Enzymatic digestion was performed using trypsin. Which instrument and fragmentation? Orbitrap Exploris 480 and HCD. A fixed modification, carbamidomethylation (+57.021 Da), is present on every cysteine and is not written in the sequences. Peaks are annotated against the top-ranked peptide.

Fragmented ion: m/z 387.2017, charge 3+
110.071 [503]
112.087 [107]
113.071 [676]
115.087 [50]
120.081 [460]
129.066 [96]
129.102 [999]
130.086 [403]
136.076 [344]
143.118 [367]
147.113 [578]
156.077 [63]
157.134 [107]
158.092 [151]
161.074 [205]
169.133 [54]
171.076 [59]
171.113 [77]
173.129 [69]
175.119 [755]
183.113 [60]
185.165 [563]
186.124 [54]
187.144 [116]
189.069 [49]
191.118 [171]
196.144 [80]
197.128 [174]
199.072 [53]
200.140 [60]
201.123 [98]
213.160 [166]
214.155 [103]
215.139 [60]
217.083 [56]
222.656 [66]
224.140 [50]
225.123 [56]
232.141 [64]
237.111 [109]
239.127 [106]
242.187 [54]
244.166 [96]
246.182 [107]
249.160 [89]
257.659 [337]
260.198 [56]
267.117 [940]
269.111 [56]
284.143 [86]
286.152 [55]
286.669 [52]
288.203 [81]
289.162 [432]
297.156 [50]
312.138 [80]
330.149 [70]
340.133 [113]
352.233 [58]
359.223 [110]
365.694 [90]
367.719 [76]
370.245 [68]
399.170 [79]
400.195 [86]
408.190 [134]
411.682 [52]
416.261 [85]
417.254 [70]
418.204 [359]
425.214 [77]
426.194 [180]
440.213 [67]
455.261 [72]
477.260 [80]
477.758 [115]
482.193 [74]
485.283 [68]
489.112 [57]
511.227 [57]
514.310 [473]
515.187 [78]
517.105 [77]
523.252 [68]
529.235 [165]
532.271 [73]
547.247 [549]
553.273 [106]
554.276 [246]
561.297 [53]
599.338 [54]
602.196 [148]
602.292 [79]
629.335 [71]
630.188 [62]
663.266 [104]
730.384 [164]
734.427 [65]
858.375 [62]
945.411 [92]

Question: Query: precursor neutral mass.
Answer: 1158.583 Da, where the mass equals 3 times (m/z − 1.00728).

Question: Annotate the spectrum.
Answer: y1 at 147.113, y3 at 417.254, y4 at 514.310, y4²⁺ at 257.659, y5 at 629.335, y6 at 730.384, y6²⁺ at 365.694, b2 at 189.069, y1-H2O at 129.102, y1-NH3 at 130.086, y8-H2O²⁺ at 477.260, y8-NH3²⁺ at 477.758, a2 at 161.074, imm R-NH3 at 112.087

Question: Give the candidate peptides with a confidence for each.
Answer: {"GMQITDPNRK": "99%"}

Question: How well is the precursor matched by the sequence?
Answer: The deviation from the calculated m/z of 387.2011 is +1.5 ppm.

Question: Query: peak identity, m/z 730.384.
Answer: m/z 730.384 is due to y6, that is, the last 6 residues (TDPNRK), charge 1+.

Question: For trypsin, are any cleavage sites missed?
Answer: After R9; 1 in total.

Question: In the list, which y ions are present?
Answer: y1, y3, y4, y5 and y6.